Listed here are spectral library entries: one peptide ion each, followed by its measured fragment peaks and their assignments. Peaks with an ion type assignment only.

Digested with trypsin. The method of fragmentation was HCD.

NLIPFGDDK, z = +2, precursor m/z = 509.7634
Mz: 120.081 abundance: 24 label: imm F;
Mz: 129.102 abundance: 30 label: y1-18;
Mz: 130.087 abundance: 19 label: y1-17;
Mz: 147.113 abundance: 13 label: y1;
Mz: 200.139 abundance: 100 label: a2;
Mz: 217.133 abundance: 10 label: int PF-28;
Mz: 228.134 abundance: 52 label: b2;
Mz: 245.130 abundance: 7 label: int PF;
Mz: 262.139 abundance: 16 label: y2;
Mz: 341.218 abundance: 23 label: b3;
Mz: 417.174 abundance: 18 label: int PFGD;
Mz: 434.188 abundance: 20 label: y4;
Mz: 532.204 abundance: 14 label: int PFGDD;
Mz: 581.259 abundance: 11 label: y5;
Mz: 678.308 abundance: 74 label: y6
Confidence in the match: very high, 99%